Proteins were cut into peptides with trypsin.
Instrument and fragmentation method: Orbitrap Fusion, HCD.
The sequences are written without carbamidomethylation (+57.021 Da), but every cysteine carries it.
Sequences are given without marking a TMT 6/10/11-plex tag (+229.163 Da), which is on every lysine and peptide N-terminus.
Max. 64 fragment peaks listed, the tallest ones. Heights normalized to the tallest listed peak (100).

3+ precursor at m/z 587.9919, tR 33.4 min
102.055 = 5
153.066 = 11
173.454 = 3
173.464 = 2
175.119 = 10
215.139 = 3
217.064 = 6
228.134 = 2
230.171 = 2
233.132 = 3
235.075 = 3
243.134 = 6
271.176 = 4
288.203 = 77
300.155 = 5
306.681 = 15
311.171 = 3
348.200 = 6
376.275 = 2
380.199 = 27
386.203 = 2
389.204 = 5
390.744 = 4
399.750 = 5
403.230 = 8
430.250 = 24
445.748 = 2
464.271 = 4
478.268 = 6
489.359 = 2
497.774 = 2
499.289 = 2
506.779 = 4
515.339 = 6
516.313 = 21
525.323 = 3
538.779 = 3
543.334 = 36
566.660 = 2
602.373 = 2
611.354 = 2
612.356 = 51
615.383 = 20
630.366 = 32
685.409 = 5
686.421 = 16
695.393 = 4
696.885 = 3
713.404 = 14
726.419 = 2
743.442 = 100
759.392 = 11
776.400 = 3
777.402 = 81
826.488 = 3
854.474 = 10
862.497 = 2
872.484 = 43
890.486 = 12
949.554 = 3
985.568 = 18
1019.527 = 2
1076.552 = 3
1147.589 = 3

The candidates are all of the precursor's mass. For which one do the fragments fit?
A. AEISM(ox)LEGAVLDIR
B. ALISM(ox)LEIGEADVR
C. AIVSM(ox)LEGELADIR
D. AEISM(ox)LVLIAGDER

(A)
The number of matched b and y ions is 17 for A, 3 for B, 3 for C and 8 for D.

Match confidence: 0.99
Fragment annotation:
- y1 +R, 175.119
- y2 +I, 288.203
- y3 +D, 403.230
- y4 +L, 516.313
- y5 +V, 615.383
- y6 +A, 686.421
- y7 +G, 743.442
- y8 +E, 872.484
- y9 +L, 985.568
- b2 +AE, 430.250
- b3 +I, 543.334
- b4 +S, 630.366
- b5 +M(ox), 777.402
- b6 +L, 890.486
- b7 +E, 1019.527
- b8 +G, 1076.552
- b9 +A, 1147.589
- y2-NH3, 271.176
- y3-NH3, 386.203
- y4-NH3, 499.289
- y7-NH3, 726.419
- y8-H2O, 854.474
- b3-H2O, 525.323
- b4-H2O, 612.356
- b5-CH4SO, 713.404
- b5-H2O, 759.392
- b6-CH4SO, 826.488
- a3, 515.339
- a4, 602.373
- a6, 862.497
- parent-CH4SO 3+, 566.660
- int EI-CO, 215.139
- int SM(ox)-H2O, 217.064
- int GAV, 228.134
- int SM(ox), 235.075
- int EI, 243.134
- int LEG, 300.155
- immonium E, 102.055
- tag ion, 230.171